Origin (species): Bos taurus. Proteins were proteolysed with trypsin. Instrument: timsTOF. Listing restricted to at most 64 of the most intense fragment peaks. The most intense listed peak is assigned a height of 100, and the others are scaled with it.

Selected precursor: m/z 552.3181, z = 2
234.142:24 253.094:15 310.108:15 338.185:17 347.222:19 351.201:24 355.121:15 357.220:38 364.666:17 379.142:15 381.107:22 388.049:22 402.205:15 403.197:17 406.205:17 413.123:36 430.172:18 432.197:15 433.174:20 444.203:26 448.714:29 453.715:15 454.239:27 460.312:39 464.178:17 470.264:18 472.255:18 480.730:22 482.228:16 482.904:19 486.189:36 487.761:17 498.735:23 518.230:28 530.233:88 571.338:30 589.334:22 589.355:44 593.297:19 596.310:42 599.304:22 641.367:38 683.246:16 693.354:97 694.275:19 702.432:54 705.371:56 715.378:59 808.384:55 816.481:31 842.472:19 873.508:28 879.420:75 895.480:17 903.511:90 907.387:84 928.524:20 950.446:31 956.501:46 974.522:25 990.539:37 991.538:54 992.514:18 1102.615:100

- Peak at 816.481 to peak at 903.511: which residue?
  The residue matching the gap of 87.030 is serine (S), residue mass 87.032.

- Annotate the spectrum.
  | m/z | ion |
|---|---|
| 234.142 | y2 |
| 347.222 | y3 |
| 460.312 | y4 |
| 589.355 | y5 |
| 702.432 | y6 |
| 816.481 | y7 |
| 903.511 | y8 |
| 990.539 | y9 |
| 402.205 | b4 |
| 571.338 | y5-H2O |

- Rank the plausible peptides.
  LSSNLEIISK (prob. 0.99)
Probably mixed in: LLADPSGTFGK/2 at m/z 553.30, with y3 351.201, y7 693.354, y8 808.384, y9 879.420